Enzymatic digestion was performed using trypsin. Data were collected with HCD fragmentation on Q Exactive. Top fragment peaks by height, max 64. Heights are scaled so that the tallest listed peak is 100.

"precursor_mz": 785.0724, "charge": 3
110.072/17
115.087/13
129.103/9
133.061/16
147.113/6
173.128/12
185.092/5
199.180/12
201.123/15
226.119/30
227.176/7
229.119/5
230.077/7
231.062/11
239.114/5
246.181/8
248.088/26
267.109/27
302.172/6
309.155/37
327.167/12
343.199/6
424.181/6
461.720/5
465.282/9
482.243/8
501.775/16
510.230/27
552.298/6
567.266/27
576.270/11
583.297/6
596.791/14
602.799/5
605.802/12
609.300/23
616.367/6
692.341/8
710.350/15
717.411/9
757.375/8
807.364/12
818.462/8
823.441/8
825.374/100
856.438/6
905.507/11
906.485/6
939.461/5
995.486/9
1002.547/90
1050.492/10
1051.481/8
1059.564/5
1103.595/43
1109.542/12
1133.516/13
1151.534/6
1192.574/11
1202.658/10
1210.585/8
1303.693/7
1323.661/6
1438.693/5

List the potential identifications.
1. HESGVVTDPQTVTPSTTLQEVK | 99%

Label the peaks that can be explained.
[(110.072, "immonium H"), (129.103, "y1-18"), (147.113, "y1"), (173.128, "internal VT-28"), (185.092, "internal PS"), (201.123, "internal VT"), (226.119, "internal PQ"), (229.119, "internal EV"), (239.114, "a2"), (246.181, "y2"), (267.109, "b2"), (302.172, "internal TVT"), (309.155, "internal PQT-18"), (327.167, "internal PQT"), (343.199, "internal TLQ"), (461.720, "b9(2+)"), (501.775, "y9(2+)"), (510.230, "b5"), (552.298, "y10(2+)"), (567.266, "b11-18(2+)"), (576.270, "b11(2+)"), (609.300, "b6"), (616.367, "y5"), (692.341, "b7-18"), (710.350, "b7"), (717.411, "y6"), (807.364, "b8-18"), (818.462, "y7"), (825.374, "b8"), (1002.547, "y9"), (1050.492, "b10"), (1103.595, "y10"), (1133.516, "b11-18"), (1151.534, "b11"), (1202.658, "y11")]

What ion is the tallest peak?
m/z 825.374 is assigned as b8, that is, the first 8 residues (HESGVVTD), charge 1+.

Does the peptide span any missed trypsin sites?
Zero.

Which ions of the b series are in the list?
b2, b5, b6, b7, b8, b9, b10 and b11.